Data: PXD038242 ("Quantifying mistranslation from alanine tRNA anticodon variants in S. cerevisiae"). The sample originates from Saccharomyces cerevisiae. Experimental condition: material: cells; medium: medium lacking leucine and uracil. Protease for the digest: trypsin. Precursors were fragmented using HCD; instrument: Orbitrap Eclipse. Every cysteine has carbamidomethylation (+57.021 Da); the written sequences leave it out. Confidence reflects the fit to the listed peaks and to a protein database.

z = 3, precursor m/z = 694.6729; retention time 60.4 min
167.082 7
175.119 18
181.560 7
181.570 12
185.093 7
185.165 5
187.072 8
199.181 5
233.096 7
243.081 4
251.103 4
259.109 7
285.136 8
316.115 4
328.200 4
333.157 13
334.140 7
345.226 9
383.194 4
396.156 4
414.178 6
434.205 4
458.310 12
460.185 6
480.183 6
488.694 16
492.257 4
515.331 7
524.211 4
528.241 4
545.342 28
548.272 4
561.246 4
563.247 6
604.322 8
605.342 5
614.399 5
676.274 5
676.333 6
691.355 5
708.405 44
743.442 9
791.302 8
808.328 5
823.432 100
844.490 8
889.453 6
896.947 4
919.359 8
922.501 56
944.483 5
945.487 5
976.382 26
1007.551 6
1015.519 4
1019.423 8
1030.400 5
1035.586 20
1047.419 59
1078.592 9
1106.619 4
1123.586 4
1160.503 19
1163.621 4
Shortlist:
- FHEFDDQGALVDYSLK(+42.01)R (confidence 99%)
Modifications: acetylation on K16 | Molecular formula: C94H136N24O30 | Mass error: +5.5 ppm | Matched intensity: 69% | Cleavages seen: 15 of 16 | Source protein: E3 ubiquitin-protein ligase TOM1 (TOM1, Q03280) | Organism: Saccharomyces cerevisiae | Precursor neutral mass: 2080.997 Da | Order not fixed by the main ion series: F1-H2
Explained peaks: 823.432 = y6+, 1047.419 = b9+, 922.501 = y7+, 708.405 = y5+, 545.342 = y4+, 976.382 = b8+, 1035.586 = y8+, 1160.503 = b10+, 175.119 = y1+, 488.694 = b8++, 458.310 = y3+, 345.226 = y2+, 1019.423 = a9+, 919.359 = b7+, 791.302 = b6+, 285.136 = b2+, 414.178 = b3+, 460.185 = b7++, 480.183 = b8-NH3++, 676.274 = b5+, 1030.400 = b9-NH3+, 396.156 = b6++, 251.103 = YS internal, 524.211 = b9++, 1106.619 = y9+, 561.246 = b4+, 328.200 = y2-NH3+